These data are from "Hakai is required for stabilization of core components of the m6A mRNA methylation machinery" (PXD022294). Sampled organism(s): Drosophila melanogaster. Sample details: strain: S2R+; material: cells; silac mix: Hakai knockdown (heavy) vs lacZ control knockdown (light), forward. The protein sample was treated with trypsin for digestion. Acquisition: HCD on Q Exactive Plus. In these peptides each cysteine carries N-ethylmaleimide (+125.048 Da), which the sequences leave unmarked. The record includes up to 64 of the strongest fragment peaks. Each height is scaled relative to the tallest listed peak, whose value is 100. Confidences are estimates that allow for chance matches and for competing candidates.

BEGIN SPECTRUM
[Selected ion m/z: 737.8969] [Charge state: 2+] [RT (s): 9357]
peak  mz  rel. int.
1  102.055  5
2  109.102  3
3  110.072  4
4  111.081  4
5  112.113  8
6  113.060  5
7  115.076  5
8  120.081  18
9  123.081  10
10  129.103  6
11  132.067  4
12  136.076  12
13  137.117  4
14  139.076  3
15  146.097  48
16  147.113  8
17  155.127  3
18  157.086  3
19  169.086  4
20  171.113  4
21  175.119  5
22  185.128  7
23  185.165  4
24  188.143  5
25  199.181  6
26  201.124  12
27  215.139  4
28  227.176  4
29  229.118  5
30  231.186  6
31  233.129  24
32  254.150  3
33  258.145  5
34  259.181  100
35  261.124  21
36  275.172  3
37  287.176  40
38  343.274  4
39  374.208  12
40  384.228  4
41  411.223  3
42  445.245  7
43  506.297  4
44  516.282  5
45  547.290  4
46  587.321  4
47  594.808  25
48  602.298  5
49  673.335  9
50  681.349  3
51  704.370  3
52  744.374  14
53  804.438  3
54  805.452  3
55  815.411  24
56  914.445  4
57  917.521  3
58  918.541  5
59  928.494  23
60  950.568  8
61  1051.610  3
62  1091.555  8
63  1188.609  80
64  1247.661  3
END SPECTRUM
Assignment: [+26.0157]-IFPYLAAACVQK (confidence 65%)
Identified fragments: a1 = 112.113; immonium F = 120.081; y1-H2O = 129.103; immonium Y = 136.076; y1 = 147.113; int LA = 185.128; int PY-CO = 233.129; y2-NH3 = 258.145; a2 = 259.181; int PY = 261.124; y2 = 275.172; b2 = 287.176; int PYL = 374.208; b3 = 384.228; int PYLA = 445.245; int PYLAA = 516.282; b4 = 547.290; int PYLAAA = 587.321; y10^2 = 594.808; y4 = 602.298; y5 = 673.335; y6 = 744.374; y7 = 815.411; y8 = 928.494; y9 = 1091.555; y10 = 1188.609